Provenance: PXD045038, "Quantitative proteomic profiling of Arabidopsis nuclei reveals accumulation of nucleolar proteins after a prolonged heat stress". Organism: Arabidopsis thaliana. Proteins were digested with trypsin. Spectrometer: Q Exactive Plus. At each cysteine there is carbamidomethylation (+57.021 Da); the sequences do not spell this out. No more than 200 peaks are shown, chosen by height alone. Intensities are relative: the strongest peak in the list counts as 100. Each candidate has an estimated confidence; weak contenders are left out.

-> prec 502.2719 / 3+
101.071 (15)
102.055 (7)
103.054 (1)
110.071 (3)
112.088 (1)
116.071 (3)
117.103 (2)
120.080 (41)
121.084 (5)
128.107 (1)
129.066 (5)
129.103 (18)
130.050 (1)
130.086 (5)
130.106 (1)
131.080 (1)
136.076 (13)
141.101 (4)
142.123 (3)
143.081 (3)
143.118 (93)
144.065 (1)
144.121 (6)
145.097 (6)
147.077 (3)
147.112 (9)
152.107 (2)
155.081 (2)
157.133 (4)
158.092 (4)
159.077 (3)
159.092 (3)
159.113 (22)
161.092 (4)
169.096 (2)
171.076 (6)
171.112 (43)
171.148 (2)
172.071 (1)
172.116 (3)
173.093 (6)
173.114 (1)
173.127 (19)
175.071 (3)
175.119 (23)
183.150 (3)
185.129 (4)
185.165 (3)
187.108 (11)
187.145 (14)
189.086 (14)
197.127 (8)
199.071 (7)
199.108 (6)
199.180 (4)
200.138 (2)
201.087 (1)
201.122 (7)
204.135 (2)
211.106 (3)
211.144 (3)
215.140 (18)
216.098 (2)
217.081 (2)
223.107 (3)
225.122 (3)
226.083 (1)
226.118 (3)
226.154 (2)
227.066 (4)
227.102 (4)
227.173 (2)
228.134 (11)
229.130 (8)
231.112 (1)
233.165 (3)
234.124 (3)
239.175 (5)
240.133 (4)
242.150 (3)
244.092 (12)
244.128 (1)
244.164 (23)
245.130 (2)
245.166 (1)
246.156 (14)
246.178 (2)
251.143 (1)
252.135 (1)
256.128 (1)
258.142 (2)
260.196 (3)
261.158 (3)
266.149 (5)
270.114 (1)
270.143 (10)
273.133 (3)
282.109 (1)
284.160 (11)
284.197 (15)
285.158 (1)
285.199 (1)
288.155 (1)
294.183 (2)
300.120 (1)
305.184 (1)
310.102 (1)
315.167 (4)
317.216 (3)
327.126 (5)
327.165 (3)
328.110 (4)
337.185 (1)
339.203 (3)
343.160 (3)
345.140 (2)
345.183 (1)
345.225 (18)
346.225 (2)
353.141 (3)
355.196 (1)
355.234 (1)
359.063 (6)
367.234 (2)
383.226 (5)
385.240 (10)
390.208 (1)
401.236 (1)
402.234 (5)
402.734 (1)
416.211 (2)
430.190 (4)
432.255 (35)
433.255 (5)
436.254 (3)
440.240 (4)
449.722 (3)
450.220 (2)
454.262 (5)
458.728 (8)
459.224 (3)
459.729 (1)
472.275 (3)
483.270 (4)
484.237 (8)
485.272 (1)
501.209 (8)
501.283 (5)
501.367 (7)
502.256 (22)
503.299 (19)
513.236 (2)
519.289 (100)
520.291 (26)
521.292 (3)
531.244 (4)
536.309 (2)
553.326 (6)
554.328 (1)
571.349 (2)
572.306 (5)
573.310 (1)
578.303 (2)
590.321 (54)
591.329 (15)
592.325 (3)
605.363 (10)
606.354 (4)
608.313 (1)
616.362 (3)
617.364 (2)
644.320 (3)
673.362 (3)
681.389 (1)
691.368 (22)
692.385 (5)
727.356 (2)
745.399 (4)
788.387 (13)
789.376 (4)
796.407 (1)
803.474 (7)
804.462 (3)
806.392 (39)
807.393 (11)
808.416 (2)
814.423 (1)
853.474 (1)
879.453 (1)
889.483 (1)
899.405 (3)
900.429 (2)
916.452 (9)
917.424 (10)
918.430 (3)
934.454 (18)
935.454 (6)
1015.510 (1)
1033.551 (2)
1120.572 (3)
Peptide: GLLTSVQDTASSVAR
Confidence in the match: 0.99
Modified residues: none | Elemental formula: C62H109N19O24 | Calculated monoisotopic mass: 1503.7893 Da | Mass error: +3.0 ppm | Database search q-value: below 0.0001 | Stretches of unproven order: G1-L2
Ions assigned: imm(Q) (101.071), imm(R-NH3) (112.088), int AS-CO (131.080), a2 (143.118), a2 M+1 (144.121), int TA-CO (145.097), int SS-CO (147.077), int TA-H2O (155.081), y1-NH3 (158.092), int AS (159.077), int SV-CO (159.113), int TS-CO (161.092), int SV-H2O (169.096), int TS-H2O (171.076), b2 (171.112), b2 M+1 (172.116), int TA (173.093), y3^2 (173.114), int SS (175.071), y1 (175.119), int SV (187.108), int LT-CO (187.145), int TS (189.086), int LT-H2O (197.127), int DT-H2O (199.071), int LL-CO (199.180), int VQ-CO (200.138), int LT (215.140), int QD-CO (216.098), int DT (217.081), int LL (227.173), int VQ (228.134), y2-NH3 (229.130), int SVA-H2O (240.133), int QD (244.092), y2 (246.156), y5-H2O^2 (251.143), int SVA (258.142), int TSV-H2O (270.143), b3 (284.197), b3 M+1 (285.199), int TSV (288.155), int SVQ (315.167), int QDT-H2O (327.126), y7-H2O^2 (337.185), int VQD (343.160), int QDT (345.140), y3 (345.225), y3 M+1 (346.225), b4-H2O (367.234), b4 (385.240), int LTSV (401.236), int TSVQ (416.211), int SVQD (430.190), y4 (432.255), y4 M+1 (433.255), b5-H2O (454.262), y9-H2O^2 (458.728), b5 (472.275), y5 (519.289), y5 M+1 (520.291), y5 M+2 (521.292), b6-H2O (553.326), b6-H2O M+1 (554.328), b6 (571.349), y6-H2O (572.306), y6-H2O M+1 (573.310), y6 (590.321), y6 M+1 (591.329), y7-H2O (673.362), b7-H2O (681.389), y7 (691.368), y8-H2O (788.387), y8-NH3 (789.376), b8-H2O (796.407), y8 (806.392), y8 M+1 (807.393), b8 (814.423), y9-H2O (916.452), y9-NH3 (917.424), y9-NH3 M+1 (918.430), y9 (934.454), y9 M+1 (935.454), y10-H2O (1015.510), y11 (1120.572)